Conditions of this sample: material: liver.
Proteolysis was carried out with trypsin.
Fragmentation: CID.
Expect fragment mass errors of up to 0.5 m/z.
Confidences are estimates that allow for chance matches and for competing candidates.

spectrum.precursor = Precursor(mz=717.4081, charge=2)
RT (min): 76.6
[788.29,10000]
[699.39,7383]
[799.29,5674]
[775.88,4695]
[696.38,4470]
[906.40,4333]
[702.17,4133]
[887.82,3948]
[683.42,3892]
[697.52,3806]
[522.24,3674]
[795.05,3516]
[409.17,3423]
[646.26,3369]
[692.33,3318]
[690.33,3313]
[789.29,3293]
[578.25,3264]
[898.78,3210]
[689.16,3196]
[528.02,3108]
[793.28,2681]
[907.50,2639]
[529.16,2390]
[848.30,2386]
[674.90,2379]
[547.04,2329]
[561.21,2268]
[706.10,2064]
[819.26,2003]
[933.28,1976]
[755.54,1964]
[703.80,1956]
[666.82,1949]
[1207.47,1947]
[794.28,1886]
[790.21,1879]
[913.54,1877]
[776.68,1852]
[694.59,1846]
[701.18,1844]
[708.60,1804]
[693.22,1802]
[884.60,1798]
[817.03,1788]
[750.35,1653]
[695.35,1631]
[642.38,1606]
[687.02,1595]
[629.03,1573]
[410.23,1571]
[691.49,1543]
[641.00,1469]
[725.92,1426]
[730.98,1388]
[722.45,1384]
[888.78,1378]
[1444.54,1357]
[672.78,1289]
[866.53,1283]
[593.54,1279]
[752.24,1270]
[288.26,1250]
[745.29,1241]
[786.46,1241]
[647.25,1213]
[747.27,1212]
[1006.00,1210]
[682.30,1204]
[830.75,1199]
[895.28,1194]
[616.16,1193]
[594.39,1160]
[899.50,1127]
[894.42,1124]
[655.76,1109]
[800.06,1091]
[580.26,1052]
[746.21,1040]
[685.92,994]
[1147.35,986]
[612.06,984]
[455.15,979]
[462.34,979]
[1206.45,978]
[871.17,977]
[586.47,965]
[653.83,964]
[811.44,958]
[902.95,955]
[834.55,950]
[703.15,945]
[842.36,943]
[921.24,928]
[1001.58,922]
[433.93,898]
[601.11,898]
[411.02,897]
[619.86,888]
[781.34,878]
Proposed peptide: [Carbamidomethyl]-AVSNVIASLIYAR (prob. 0.70)
Neutral mass: 1432.802 Da
Identified fragments: 409.17 y3, 522.24 y4, 722.45 y6, 793.28 y7, 906.40 y8, 1206.45 y11, 528.02 b5, 799.29 b8, 781.34 b8-18, 894.42 b9-18, 895.28 b9-17, 708.60 prec-18^2, 907.50 y8+i